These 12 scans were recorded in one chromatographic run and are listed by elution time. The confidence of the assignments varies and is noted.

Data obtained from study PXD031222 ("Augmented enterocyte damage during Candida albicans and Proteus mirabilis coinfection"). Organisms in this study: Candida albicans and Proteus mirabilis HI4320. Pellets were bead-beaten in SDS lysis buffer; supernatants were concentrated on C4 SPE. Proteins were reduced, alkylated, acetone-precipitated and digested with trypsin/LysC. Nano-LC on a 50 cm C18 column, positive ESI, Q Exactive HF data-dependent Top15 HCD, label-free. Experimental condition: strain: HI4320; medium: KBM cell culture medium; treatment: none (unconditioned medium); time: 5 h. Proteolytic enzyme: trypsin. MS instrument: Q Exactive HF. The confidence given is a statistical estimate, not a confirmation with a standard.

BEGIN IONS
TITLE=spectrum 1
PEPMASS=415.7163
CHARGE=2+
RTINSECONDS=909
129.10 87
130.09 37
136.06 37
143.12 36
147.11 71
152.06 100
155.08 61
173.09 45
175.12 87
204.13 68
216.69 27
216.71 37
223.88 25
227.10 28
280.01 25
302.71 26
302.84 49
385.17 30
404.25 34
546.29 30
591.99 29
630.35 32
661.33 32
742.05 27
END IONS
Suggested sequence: not identified

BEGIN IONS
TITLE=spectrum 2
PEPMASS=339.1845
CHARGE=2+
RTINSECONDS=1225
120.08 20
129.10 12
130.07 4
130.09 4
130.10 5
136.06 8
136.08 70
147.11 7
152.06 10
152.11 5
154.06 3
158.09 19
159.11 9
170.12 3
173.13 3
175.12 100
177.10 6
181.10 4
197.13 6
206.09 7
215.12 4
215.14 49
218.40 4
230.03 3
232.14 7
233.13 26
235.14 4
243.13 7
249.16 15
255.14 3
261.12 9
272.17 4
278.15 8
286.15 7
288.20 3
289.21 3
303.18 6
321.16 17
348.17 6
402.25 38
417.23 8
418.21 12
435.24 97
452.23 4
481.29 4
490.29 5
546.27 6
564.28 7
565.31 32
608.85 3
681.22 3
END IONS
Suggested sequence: unidentified

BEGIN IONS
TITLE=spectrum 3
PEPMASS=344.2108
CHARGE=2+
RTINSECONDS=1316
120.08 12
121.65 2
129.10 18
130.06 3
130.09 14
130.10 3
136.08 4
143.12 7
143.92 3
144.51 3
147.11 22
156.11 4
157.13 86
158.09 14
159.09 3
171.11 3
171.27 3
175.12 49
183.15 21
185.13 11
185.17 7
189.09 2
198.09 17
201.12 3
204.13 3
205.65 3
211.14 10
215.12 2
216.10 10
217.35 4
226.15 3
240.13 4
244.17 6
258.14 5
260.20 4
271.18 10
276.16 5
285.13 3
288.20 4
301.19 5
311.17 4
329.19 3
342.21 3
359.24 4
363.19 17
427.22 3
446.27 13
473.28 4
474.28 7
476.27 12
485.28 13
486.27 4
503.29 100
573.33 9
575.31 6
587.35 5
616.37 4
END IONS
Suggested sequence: ALGSAIR (highly likely)
Protein's organism: Proteus mirabilis
Marked peaks:
  143.12 internal LG-CO
  157.13 a2
  158.09 y1-NH3
  171.11 internal LG
  175.12 y1
  185.13 b2
  198.09 internal GSA-H2O
  216.10 internal GSA
  240.13 internal LGS-H2O
  258.14 internal LGS
  271.18 y2-NH3
  288.20 y2
  301.19 a4
  311.17 b4-H2O
  329.19 b4
  342.21 y3-NH3
  359.24 y3
  446.27 y4
  485.28 y5-H2O
  486.27 y5-NH3
  503.29 y5
  616.37 y6

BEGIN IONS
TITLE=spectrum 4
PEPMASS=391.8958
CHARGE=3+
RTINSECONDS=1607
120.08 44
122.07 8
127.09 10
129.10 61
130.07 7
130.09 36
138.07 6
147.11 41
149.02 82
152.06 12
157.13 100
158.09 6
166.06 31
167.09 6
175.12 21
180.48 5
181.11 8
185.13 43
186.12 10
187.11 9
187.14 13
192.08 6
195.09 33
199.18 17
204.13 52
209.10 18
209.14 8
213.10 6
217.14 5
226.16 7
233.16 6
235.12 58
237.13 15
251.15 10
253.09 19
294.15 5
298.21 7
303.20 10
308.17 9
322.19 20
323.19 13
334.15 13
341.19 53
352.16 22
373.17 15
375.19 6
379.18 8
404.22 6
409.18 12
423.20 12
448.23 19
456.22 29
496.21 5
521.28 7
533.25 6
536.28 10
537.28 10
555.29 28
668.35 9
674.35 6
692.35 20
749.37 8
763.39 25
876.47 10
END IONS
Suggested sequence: no confident match

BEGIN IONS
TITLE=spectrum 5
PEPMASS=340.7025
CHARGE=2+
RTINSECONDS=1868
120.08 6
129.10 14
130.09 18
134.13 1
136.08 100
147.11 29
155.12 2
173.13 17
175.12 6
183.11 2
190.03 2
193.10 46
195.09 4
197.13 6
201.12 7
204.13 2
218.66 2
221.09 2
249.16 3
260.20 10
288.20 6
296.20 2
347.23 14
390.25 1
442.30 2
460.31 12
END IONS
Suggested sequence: no reliable match

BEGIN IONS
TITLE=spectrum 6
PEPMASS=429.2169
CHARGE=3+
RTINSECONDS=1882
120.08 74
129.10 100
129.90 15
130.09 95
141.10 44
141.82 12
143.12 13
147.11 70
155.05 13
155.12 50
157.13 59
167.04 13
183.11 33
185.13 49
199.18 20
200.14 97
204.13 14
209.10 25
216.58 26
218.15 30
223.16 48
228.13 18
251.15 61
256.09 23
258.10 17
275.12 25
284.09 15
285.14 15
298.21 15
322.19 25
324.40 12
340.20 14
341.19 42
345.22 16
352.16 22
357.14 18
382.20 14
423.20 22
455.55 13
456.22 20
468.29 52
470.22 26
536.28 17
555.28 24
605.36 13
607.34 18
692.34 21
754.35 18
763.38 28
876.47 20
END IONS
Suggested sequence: unidentified
Some peaks fit a peptide that may have been co-isolated: NIAIIAHVDHGK [z=3] - y1 147.11, y2 204.13, b2 228.13, y3 341.19, y4 456.22, y5 555.28, y6 692.34, y7 763.38, y8 876.47

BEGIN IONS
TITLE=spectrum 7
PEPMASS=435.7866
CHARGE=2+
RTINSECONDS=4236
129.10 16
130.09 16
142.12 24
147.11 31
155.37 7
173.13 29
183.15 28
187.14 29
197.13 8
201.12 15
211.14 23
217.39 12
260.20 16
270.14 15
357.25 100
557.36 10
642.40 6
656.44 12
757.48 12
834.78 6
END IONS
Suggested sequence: ITVSIPLK (highly likely)
Protein's organism: Proteus mirabilis
Marked peaks:
  129.10 y1-H2O
  130.09 y1-NH3
  147.11 y1
  173.13 internal TV-CO
  183.15 internal IP-CO
  187.14 a2
  197.13 b2-H2O
  201.12 internal TV
  211.14 internal IP
  260.20 y2
  357.25 y3
  557.36 y5
  656.44 y6
  757.48 y7

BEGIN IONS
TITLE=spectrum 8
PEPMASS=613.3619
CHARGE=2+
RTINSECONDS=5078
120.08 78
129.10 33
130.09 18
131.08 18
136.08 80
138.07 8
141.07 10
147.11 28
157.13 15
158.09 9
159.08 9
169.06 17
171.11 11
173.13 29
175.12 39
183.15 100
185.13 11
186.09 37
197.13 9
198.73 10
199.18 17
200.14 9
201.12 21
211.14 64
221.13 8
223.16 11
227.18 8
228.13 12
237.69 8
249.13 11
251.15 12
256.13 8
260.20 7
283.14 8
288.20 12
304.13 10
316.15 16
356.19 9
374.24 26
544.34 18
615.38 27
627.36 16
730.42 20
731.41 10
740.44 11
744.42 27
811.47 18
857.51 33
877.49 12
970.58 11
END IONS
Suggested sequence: no reliable match

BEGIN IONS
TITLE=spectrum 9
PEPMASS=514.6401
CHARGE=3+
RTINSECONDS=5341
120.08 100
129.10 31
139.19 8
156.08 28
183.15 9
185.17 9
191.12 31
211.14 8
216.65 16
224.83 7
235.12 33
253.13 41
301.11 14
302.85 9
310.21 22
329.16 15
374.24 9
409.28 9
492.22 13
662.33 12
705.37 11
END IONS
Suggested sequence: unknown

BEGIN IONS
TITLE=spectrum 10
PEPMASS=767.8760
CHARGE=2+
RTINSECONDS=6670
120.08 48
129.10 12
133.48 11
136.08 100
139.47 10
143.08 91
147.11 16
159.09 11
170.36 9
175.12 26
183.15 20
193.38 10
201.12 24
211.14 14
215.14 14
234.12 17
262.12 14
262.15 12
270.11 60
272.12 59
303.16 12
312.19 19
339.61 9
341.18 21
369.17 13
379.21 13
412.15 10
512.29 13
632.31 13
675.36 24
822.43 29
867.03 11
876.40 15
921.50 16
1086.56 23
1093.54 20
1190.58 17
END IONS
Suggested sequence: unassigned

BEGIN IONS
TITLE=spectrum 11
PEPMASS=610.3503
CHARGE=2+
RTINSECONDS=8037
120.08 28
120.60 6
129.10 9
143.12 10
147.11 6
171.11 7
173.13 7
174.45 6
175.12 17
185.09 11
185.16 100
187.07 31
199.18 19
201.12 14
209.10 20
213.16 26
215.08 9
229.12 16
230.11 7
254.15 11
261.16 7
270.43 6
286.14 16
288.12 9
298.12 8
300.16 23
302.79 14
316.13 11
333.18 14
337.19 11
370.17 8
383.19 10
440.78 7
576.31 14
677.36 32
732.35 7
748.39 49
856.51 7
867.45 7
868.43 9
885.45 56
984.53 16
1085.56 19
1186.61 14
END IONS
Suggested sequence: no peptide assigned

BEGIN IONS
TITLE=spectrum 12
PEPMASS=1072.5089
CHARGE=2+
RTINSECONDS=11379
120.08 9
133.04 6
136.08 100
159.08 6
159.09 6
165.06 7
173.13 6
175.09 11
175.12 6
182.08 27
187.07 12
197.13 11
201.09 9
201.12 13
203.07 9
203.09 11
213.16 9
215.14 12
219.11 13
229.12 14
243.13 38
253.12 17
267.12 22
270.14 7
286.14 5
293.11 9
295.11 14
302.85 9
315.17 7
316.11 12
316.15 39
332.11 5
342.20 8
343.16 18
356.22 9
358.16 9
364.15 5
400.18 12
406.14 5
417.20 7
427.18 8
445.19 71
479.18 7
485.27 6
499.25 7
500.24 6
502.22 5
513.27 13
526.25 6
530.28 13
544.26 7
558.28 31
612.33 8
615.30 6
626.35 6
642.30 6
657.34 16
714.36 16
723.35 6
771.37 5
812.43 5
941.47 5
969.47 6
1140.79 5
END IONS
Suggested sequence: not identified